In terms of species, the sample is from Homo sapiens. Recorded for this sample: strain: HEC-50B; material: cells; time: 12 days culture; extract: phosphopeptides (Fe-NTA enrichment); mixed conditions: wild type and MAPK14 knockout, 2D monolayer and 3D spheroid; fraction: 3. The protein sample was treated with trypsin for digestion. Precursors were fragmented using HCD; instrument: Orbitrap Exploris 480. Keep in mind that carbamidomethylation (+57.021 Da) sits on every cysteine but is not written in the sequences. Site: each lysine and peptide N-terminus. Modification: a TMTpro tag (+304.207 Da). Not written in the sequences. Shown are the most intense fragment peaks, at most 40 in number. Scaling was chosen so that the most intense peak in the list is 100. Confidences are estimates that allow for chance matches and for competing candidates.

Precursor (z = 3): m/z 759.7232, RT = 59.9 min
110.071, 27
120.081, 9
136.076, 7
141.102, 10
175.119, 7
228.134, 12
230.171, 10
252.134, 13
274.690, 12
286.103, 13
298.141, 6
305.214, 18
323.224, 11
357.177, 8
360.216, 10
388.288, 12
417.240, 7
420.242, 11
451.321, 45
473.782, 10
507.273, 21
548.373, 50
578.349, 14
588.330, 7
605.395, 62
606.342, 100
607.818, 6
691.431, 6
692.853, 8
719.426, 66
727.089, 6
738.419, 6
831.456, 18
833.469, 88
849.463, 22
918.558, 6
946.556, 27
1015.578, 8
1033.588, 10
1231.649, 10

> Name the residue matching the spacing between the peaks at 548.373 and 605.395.
The match is glycine (G): gap 57.022, residue mass 57.021.

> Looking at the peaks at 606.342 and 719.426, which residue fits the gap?
Delta = 113.084; match: leucine or isoleucine (L/I) (residue mass 113.084).

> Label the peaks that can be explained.
228.134  internal-IN
274.690  y2²⁺
305.214  cleaved tag
420.242  b1
451.321  y1
507.273  b2
548.373  y2
578.349  a3
588.330  b3-H2O
605.395  y3
606.342  b3
691.431  a4
719.426  b4
831.456  y5-H2O
833.469  b5
849.463  y5
918.558  a6
946.556  b6
1015.578  b7-H2O
1033.588  b7
1231.649  b9-H3PO4

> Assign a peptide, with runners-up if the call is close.
DSVINLSES(+79.97)VEDGPK
Reliability: 95%
Other candidates: DSVINLS(+79.97)ESVEDGPK, probability 5%
These differ only in where the modification sits.

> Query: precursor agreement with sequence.
The m/z calculates to 759.7217, so the error is +1.9 ppm.

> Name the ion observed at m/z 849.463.
Ion y5 is the peak at m/z 849.463: the last 5 residues (EDGPK), charge 1+.